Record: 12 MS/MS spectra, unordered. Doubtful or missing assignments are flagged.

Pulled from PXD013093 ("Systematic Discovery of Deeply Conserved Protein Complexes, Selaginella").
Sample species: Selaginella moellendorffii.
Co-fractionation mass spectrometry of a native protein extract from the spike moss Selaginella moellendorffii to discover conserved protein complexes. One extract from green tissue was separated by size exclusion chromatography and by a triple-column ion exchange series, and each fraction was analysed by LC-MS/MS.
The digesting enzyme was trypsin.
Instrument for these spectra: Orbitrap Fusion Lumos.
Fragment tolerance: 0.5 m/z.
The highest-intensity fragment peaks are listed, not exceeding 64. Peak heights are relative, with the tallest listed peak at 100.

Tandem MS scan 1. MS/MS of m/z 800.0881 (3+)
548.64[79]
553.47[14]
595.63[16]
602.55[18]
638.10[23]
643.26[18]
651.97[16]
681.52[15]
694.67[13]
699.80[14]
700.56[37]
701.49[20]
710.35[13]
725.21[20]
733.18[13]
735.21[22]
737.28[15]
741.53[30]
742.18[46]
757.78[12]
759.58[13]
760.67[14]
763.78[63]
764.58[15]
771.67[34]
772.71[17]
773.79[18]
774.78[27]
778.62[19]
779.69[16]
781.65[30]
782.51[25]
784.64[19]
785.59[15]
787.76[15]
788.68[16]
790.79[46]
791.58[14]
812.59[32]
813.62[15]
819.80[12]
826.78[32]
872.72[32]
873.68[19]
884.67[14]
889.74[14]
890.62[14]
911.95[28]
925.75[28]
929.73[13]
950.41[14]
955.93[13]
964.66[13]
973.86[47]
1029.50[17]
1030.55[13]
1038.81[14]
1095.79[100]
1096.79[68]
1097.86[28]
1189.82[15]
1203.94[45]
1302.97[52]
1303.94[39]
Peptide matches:
- VDKSDTLLGPYIPNLAFTGGYR as its M+1 isotope (confidence 0.95)
Molecular formula: C110H169N27O33
Ions assigned: 1095.79 [y10], 548.64 [y10++], 1096.79 [y10 iso1], 763.78 [y14++], 1302.97 [b12], 973.86 [b18++], 1303.94 [b12 iso1], 700.56 [y6], 771.67 [y7], 872.72 [b8], 741.53 [b7-H2O], 735.21 [y13++], 701.49 [y6 iso1], 873.68 [b8 iso1], 772.71 [y7 iso1], 651.97 [b12++], 595.63 [b11++], 1189.82 [b11], 884.67 [y8], 553.47 [y5], 929.73 [b9], 759.58 [b7], 757.78 [b14++]

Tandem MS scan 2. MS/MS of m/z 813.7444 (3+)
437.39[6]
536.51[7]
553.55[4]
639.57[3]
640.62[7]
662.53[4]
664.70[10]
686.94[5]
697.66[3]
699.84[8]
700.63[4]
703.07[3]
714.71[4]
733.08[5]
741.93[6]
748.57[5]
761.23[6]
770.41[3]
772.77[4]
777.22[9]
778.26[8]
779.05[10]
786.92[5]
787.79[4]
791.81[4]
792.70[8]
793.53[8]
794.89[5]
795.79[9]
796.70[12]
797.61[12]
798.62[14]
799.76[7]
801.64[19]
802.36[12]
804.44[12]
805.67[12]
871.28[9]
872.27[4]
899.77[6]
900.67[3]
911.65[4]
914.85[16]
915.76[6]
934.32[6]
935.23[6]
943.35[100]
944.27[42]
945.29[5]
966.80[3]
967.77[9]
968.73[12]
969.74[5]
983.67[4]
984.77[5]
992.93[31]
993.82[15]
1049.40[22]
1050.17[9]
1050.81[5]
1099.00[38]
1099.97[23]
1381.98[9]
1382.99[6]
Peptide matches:
- QIVLVGSMGGTDEN(deam)HPLNSLGNGK as its M+1 isotope (confidence 0.60)
- QIVLVGSMGGTDENHPLNSLGN(deam)GK as its M+1 isotope (confidence 0.25)
- QIVLVGSMGGTDENHPLN(deam)SLGNGK as its M+1 isotope (confidence 0.05)
Protein: NAD(P)-binding domain-containing protein (SELMODRAFT_184267, D8T090)
Ions assigned (top candidate): 943.35 [y19++], 1099.00 [y22++], 992.93 [y20++], 1049.40 [y21++], 914.85 [y18++], 802.36 [y8], 871.28 [y17++], 777.22 [y15++], 553.55 [b5], 770.41 [b15++]

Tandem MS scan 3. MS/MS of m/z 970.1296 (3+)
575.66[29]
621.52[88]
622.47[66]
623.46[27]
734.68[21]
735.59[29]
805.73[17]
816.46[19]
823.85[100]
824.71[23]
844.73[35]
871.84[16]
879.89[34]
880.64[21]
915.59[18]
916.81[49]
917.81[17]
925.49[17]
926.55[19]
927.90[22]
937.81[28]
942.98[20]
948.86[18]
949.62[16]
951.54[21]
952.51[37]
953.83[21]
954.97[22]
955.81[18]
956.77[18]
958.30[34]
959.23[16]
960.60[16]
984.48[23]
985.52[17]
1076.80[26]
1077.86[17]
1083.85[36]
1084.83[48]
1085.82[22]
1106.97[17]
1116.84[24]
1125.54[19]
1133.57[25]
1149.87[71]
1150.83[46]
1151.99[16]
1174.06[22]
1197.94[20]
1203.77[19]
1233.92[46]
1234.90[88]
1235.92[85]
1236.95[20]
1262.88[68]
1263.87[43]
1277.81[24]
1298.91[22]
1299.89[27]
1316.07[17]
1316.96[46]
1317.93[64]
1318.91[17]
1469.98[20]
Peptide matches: none found

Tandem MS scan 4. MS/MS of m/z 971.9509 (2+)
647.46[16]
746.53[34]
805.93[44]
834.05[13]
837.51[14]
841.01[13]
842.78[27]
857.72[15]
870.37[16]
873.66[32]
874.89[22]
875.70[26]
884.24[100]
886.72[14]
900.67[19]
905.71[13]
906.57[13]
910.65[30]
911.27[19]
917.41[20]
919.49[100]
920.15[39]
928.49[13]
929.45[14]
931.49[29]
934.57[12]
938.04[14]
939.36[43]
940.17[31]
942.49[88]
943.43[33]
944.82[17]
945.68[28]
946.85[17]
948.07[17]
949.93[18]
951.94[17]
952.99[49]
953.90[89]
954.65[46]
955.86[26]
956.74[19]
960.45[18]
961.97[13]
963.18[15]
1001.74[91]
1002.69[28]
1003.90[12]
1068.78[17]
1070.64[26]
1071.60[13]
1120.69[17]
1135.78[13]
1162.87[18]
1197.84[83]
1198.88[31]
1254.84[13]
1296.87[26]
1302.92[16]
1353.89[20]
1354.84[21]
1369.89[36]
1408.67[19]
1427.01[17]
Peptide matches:
- FEVDRPEQPVGDGPGWAS (confidence 0.99)
Molecular formula: C86H123N23O29
Ions assigned: 884.24 [b16++], 1001.74 [b8], 942.49 [y10], 1197.84 [b10], 1369.89 [b12], 746.53 [y8], 943.43 [y10 iso1], 873.66 [b7], 1198.88 [b10 iso1], 1002.69 [b8 iso1], 1070.64 [y11], 1296.87 [y13], 1427.01 [b13], 647.46 [b5], 963.18 [precursor-H2O++], 1254.84 [b11], 1071.60 [y11 iso1]

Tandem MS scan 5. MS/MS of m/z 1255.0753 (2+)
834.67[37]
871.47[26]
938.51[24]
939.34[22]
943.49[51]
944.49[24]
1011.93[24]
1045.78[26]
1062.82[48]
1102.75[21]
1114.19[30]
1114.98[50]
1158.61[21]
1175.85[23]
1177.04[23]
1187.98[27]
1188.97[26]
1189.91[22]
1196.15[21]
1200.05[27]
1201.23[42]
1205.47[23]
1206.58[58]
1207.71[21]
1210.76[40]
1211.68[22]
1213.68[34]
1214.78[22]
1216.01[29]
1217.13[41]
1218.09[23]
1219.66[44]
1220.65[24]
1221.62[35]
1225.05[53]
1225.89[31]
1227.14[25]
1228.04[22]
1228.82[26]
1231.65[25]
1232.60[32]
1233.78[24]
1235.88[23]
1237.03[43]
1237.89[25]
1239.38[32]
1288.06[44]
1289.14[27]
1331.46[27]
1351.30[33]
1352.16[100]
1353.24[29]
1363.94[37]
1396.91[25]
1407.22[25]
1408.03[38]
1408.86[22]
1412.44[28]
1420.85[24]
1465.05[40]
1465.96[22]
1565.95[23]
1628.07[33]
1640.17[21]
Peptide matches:
- DTSDYLWYTTSLDISQADAASGK as its M+1 isotope (confidence 0.70)
Ions assigned: 1062.82 [y11], 1465.05 [y15], 834.67 [y9], 1363.94 [y14], 1628.07 [y16], 1228.82 [b10-H2O], 1045.78 [y19++ or y11-NH3], 1175.85 [y12], 1465.96 [y15 iso1]

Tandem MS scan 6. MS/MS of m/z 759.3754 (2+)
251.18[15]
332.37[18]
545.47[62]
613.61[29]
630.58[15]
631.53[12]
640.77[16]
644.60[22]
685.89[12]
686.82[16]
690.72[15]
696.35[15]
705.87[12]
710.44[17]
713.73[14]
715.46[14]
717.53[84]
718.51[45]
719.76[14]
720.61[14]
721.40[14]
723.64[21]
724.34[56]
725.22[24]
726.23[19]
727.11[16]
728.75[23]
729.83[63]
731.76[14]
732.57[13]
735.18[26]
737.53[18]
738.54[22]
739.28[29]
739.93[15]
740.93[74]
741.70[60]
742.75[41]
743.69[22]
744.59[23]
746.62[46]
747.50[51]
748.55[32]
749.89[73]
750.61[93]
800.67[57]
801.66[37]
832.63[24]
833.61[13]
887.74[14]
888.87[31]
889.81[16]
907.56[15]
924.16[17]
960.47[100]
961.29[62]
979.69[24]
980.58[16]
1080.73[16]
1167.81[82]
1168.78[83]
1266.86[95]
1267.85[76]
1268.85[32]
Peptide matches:
- HLVSTFDSPETQR as its M+1 isotope (confidence 0.99)
Molecular formula: C65H101N19O23
Ions assigned: 1266.86 [y11], 717.53 [y6], 1167.81 [y10], 1267.85 [y11 iso1], 749.89 [precursor-H2O++], 800.67 [b7], 718.51 [y6 iso1], 801.66 [b7 iso1], 613.61 [y5-NH3], 832.63 [y7], 979.69 [y8], 332.37 [b3-H2O], 1080.73 [y9], 980.58 [y8 iso1], 251.18 [b2], 630.58 [y5], 690.72 [y12++], 887.74 [b8], 833.61 [y7 iso1]

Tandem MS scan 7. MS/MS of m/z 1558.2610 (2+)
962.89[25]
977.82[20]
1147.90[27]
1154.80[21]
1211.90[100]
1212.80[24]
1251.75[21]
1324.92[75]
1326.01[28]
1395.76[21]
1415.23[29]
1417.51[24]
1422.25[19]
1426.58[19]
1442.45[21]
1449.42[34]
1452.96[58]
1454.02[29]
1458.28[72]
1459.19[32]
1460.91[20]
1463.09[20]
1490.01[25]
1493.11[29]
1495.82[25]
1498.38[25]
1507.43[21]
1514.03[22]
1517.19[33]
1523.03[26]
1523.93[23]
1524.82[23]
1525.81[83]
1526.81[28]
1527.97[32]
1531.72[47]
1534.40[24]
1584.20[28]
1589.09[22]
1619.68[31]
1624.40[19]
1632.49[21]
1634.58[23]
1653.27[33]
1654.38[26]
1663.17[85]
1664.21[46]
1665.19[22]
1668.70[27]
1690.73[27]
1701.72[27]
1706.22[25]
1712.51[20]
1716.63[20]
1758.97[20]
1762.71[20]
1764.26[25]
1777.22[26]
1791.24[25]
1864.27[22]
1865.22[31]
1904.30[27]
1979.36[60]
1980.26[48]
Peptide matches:
- LSPFSDYVGAVDSNPLQLGLYM(ox)AEELNR as its M+1 isotope (confidence 0.45)
Ions assigned: 1211.90 [y10], 1663.17 [y14], 1324.92 [y11], 1979.36 [y17], 1452.96 [y12 or b14], 1980.26 [y17 iso1], 1664.21 [y14 iso1], 1865.22 [y16 iso1], 1326.01 [y11 iso1], 1904.30 [b18], 1777.22 [y15], 1791.24 [b17], 1212.80 [y10 iso1], 1864.27 [y16], 1251.75 [b12], 1154.80 [y9]

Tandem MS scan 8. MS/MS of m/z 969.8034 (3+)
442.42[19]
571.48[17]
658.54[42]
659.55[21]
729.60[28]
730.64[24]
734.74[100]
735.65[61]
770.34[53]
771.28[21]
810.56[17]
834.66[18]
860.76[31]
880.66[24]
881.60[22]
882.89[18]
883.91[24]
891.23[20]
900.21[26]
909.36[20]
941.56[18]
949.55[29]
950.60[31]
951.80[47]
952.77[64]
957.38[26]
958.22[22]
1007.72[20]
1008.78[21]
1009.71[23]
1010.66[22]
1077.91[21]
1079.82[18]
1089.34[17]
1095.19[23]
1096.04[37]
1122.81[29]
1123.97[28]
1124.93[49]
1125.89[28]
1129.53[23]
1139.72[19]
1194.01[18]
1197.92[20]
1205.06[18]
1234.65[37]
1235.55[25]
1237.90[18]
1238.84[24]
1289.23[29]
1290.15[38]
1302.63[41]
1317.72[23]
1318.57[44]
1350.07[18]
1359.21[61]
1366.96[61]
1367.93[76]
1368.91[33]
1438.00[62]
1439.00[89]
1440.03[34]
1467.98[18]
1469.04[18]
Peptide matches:
- WVLVNSFYDLEAPTFDFMASELGPR as its M+3 isotope (confidence 0.75)
- WVLVN(deam)SFYDLEAPTFDFMASELGPR as its M+2 isotope (confidence 0.20)
Ions assigned (top candidate): 734.74 [y13++], 1438.00 [b12], 1366.96 [b11], 770.34 [y14++], 658.54 [y6], 860.76 [y8], 1122.81 [y10], 729.60 [y7], 1009.71 [b8], 659.55 [y6 iso1], 1007.72 [y9], 891.23 [y16++], 442.42 [y4], 834.66 [y15++], 1467.98 [y13], 1469.04 [y13 iso1], 1237.90 [b10], 1079.82 [b18-H2O++], 571.48 [y5]

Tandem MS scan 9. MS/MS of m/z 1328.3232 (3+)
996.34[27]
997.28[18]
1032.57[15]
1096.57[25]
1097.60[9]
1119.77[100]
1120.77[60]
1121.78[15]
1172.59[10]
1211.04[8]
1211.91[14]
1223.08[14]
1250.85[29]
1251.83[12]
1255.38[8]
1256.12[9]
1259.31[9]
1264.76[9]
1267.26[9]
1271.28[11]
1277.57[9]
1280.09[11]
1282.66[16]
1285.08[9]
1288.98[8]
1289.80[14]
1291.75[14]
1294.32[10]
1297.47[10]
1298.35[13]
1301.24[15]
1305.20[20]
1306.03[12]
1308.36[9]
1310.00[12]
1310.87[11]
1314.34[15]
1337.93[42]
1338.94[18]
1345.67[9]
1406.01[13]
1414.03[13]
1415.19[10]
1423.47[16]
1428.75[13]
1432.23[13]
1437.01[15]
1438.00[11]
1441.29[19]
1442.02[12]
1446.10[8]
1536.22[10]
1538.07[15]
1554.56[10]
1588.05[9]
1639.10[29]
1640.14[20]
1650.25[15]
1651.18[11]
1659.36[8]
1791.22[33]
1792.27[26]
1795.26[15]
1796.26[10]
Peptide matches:
- LKSPASVEVQSGGSTQ(deam)SFPVEAGVTTVSMPFQEGQQSAK as its M+1 isotope (confidence 0.55)
- LKSPASVEVQ(deam)SGGSTQSFPVEAGVTTVSMPFQEGQQSAK as its M+1 isotope (confidence 0.20)
Ions assigned (top candidate): 1119.77 [y10], 1120.77 [y10 iso1], 1337.93 [y12], 1639.10 [y15], 1250.85 [y11], 1640.14 [y15 iso1], 1338.94 [y12 iso1], 1538.07 [y14], 1437.01 [y13], 1795.26 [y17], 1251.83 [y11 iso1], 1310.00 [b14-H2O], 1438.00 [y13 iso1], 1310.87 [b14-H2O iso1], 1554.56 [b31++], 1796.26 [y17 iso1]

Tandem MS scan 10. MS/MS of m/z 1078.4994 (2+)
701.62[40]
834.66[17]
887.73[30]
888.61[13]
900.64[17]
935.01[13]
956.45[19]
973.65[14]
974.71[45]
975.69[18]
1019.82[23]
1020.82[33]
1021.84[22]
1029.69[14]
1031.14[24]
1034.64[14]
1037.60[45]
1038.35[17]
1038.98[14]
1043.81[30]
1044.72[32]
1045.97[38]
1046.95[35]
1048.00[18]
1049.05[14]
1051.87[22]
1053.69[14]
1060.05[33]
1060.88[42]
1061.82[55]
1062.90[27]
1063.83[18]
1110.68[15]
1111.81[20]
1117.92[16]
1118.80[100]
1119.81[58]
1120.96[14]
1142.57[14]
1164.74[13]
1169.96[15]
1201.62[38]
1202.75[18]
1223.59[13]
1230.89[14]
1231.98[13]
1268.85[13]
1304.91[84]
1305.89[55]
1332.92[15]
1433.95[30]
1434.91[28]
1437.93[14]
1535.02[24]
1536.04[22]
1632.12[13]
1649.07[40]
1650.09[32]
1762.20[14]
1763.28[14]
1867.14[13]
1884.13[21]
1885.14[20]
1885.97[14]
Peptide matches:
- FM(ox)VINTEWGSSWSDNLPR as its M+1 isotope (confidence 0.98)
Molecular formula: C96H139N25O30S
Ions assigned: 1118.80 [y10], 1304.91 [y11], 1119.81 [y10 iso1], 1061.82 [y9], 1305.89 [y11 iso1], 974.71 [y8], 1037.60 [b8], 1649.07 [y14], 701.62 [y6], 1020.82 [b8-NH3], 1044.72 [y9-NH3], 1650.09 [y14 iso1], 1043.81 [y9-H2O], 1433.95 [y12], 887.73 [y7], 1434.91 [y12 iso1], 1062.90 [y9 iso1], 1535.02 [y13], 1019.82 [b8-H2O], 1021.84 [b8-NH3 iso1], 1536.04 [y13 iso1], 1884.13 [b16], 1885.14 [b16 iso1], 975.69 [y8 iso1], 834.66 [b7-NH3], 1437.93 [b12-NH3], 1762.20 [y15], 1763.28 [y15 iso1], 888.61 [y7 iso1], 1867.14 [b16-NH3], 1268.85 [b11], 1164.74 [b10-NH3]

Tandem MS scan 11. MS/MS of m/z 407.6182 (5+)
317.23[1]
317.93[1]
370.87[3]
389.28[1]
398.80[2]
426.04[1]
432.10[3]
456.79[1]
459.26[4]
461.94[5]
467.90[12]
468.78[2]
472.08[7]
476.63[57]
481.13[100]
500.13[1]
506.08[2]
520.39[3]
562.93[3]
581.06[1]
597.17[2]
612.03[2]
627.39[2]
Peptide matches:
- IPHGLDAHTLTHLGEFFK as its M+1 isotope (confidence 0.60)
Ions assigned: 467.90 [y12+++], 370.87 [y6++], 597.17 [y10++], 627.39 [y5]

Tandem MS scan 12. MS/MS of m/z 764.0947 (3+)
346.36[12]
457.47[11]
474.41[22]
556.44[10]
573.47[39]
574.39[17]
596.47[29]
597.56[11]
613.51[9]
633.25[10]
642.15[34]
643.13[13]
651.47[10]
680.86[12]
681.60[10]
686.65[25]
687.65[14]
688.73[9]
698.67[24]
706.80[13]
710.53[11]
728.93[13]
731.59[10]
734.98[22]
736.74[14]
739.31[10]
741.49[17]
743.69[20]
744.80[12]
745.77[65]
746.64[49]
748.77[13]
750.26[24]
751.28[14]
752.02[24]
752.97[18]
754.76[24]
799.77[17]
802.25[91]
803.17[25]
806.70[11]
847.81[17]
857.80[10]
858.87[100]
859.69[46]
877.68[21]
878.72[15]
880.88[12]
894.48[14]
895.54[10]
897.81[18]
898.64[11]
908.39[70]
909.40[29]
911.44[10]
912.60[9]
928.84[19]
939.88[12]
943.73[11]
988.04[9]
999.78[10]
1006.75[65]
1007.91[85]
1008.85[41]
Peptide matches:
- SPLLGQPLAEPWAELLVQAQK as its M+2 isotope (confidence 0.99)
Molecular formula: C106H170N26O30
Ions assigned: 858.87 [b16++], 802.25 [b15++], 1007.91 [b19++], 908.39 [b17++], 745.77 [b14++], 1006.75 [b10], 573.47 [y5], 642.15 [y11++], 596.47 [b6], 686.65 [y6], 474.41 [y4], 877.68 [b9], 928.84 [y8], 574.39 [y5 iso1], 799.77 [y7], 878.72 [b9 iso1], 687.65 [y6 iso1], 706.80 [y12++], 346.36 [y3], 939.88 [y17++], 597.56 [b6 iso1], 806.70 [b8], 556.44 [y5-NH3], 999.78 [y9], 911.44 [y16++]